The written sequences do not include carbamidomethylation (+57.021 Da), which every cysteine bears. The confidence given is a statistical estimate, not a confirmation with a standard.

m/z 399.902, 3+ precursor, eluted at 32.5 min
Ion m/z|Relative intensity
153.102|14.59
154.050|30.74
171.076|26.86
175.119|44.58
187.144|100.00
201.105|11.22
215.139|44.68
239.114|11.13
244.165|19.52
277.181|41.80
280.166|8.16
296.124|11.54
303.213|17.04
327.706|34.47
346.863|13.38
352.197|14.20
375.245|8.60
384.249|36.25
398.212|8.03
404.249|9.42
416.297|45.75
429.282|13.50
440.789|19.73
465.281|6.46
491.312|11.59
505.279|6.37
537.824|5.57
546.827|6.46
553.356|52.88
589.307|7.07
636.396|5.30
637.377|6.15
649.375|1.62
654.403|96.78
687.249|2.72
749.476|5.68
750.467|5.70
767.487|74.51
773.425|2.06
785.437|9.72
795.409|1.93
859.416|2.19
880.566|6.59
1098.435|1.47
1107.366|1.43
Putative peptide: SETLLTHLKR, probability 0.99
Elemental formula: C52H92N16O16 | Matched intensity: 77% | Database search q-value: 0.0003 | Protein's organism: Salmo salar | Observed mass: 1196.684 Da | Order not shown by the fragments: S1-E2
Assignments: y1 = 175.119, y2 = 303.213, y3 = 416.297, y4 = 553.356, y4^2 = 277.181, y5 = 654.403, y5^2 = 327.706, y6 = 767.487, y6^2 = 384.249, y7 = 880.566, y7^2 = 440.789, y8^2 = 491.312, y5-18 = 636.396, y5-17 = 637.377, y6-18 = 749.476, y6-17 = 750.467, y6-18^2 = 375.245, y9-18^2 = 546.827, int TL-28 = 187.144, int TL = 215.139, int TH = 239.114, int LTH = 352.197, int LLTH = 465.281

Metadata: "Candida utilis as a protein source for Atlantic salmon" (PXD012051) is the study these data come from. Organism: Salmo salar. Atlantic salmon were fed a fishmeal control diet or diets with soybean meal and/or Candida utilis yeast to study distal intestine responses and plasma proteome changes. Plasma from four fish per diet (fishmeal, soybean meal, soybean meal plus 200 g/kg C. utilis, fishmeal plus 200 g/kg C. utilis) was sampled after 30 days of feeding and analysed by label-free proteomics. Recorded for this sample: material: blood plasma. Digest: trypsin. Acquired on Q Exactive.